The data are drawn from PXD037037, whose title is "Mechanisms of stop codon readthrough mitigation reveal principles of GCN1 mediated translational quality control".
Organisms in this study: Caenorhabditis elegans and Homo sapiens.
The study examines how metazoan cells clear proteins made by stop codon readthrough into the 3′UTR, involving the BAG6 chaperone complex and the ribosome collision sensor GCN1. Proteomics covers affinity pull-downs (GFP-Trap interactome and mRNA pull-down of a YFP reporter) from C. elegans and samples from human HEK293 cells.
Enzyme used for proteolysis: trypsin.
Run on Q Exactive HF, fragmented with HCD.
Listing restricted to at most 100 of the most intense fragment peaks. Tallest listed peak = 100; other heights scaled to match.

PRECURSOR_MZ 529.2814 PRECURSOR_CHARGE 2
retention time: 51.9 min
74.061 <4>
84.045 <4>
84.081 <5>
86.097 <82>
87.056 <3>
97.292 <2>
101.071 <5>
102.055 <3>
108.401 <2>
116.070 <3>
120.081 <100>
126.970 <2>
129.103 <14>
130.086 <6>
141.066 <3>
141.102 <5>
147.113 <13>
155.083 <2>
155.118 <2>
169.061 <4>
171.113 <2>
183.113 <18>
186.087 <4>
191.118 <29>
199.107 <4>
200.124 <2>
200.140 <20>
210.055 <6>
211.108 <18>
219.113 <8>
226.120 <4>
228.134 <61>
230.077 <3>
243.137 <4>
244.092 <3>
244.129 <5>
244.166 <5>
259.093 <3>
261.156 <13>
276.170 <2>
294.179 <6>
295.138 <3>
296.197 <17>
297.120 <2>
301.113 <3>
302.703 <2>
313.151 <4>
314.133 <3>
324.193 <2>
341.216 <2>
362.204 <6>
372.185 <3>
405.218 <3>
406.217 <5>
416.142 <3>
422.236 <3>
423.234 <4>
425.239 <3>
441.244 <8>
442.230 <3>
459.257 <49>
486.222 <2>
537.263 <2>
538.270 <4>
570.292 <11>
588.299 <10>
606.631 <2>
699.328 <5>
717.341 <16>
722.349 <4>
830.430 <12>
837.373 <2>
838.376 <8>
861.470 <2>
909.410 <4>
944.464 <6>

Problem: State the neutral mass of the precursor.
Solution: 1056.548 Da = 2 × (m/z − 1.00728).

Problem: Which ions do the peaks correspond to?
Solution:
y1 +K: 147.113
y2 +N: 261.156
y3 +T: 362.204
y4 +P: 459.257
y5 +E: 588.299
y6 +E: 717.341
y7 +I: 830.430
y8 +N: 944.464
b2 +LN: 228.134
b3 +I: 341.216
y1-H2O: 129.103
y1-NH3: 130.086
y2-NH3: 244.129
y4-H2O: 441.244
y4-NH3: 442.230
y5-H2O: 570.292
y6-H2O: 699.328
b2-NH3: 211.108
b3-NH3: 324.193
a2: 200.140
internal PT-CO: 171.113
internal PT: 199.107
internal IE: 243.137
internal EE: 259.093
internal PTN-H2O: 295.138
internal PTN: 313.151
internal NIEE: 486.222
immonium T: 74.061
immonium E-H2O: 84.045
immonium K-NH3: 84.081
immonium L/I: 86.097
immonium N: 87.056
immonium E: 102.055

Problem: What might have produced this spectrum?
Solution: {"LNIEEPTNK": "99%"}

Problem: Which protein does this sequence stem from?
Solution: Aminopeptidase-like protein AC3.5 (AC3.5, Q17405, Caenorhabditis elegans), residues 186 to 194.

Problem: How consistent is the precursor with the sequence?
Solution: Theoretical m/z = 529.2798, thus error = +2.9 ppm.